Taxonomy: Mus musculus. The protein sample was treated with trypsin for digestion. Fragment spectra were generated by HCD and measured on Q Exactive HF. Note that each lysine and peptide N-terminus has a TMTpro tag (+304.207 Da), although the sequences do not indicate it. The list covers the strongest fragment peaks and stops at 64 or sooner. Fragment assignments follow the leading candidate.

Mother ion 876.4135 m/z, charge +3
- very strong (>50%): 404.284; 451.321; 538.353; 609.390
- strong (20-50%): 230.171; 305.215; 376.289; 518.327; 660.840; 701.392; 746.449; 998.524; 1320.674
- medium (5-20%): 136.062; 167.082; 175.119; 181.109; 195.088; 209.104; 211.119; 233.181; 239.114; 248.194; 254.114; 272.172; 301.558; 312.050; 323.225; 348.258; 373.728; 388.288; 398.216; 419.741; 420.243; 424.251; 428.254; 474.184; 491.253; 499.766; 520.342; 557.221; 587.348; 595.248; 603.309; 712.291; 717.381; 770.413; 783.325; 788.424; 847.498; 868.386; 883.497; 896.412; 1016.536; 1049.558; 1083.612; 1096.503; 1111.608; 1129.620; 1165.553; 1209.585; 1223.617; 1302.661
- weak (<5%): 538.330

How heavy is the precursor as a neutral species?
2626.219 Da, the result of (m/z minus 1.00728) times 3.

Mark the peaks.
181.11 -> int(HA-CO), 209.10 -> int(HA), 211.12 -> int(TH-CO), 239.11 -> int(TH), 305.22 -> intact tag, 373.73 -> y4++, 376.29 -> a1, 404.28 -> b1, 424.25 -> y5++, 451.32 -> y1, 474.18 -> int(PSSSD), 518.33 -> b2, 520.34 -> y2-H2O, 538.35 -> y2, 587.35 -> b3-H3PO4, 603.31 -> y9-H2O++, 609.39 -> y3, 660.84 -> y10++, 701.39 -> b4-H3PO4, 717.38 -> y11++, 746.45 -> y4, 847.50 -> y5, 868.39 -> b5-H3PO4, 1049.56 -> y7, 1096.50 -> b7-H3PO4, 1209.59 -> b8-H3PO4, 1223.62 -> y9, 1302.66 -> y10-H2O, 1320.67 -> y10

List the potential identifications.
1) VNS(ph)NS(ph)LDLPSSSDTHASK | firm

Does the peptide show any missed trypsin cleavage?
None.

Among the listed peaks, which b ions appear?
b1 and b2.

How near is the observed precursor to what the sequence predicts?
Calculation gives m/z 876.4131, hence an error of +0.5 ppm.